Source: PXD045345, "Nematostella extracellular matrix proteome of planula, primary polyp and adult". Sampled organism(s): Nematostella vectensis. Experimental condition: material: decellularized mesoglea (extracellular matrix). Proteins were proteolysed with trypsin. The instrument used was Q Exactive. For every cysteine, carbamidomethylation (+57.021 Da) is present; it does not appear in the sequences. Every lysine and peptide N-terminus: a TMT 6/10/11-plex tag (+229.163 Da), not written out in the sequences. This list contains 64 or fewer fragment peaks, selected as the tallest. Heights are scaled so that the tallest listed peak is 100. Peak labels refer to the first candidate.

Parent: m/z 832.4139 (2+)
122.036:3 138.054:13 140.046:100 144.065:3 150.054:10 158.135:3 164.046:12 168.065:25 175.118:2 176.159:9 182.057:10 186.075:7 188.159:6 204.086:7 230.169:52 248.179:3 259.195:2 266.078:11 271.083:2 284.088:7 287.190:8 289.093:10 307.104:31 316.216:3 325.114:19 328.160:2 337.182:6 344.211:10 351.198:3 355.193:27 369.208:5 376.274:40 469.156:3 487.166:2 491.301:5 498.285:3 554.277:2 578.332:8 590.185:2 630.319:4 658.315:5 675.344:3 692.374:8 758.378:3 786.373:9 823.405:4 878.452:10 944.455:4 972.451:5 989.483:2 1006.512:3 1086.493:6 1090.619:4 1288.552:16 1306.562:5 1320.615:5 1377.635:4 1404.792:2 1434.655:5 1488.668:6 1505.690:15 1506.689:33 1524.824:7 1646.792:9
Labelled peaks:
- y1, 376.27
- y2, 491.30
- y3, 578.33
- y4, 692.37
- y5, 878.45
- y6, 1006.51
- y9, 1320.62
- y10, 1377.64
- b1, 287.19
- b2, 344.21
- b4, 498.29
- b5, 658.32
- b6, 786.37
- b7, 972.45
- b8, 1086.49
- b10, 1288.55
- y4-NH3, 675.34
- y6-NH3, 989.48
- a1, 259.20
- a2, 316.22
- a5, 630.32
- a6, 758.38
- a7, 944.46
- prec-H2O++, 823.41
- tag ion, 230.17
Potential peptides:
1) GGPGCQWNSDK [very strong, 99%]
Modified residues: only the fixed ones | Formula: C65[13C]8H112N18[15N]2O22S | Calculated monoisotopic mass: 1662.8190 Da | Error: -3.4 ppm | Matched intensity: 34% | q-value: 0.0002 | Organism: Nematostella vectensis | Neutral mass: 1662.813 Da | Stretches of unproven order: P3-G4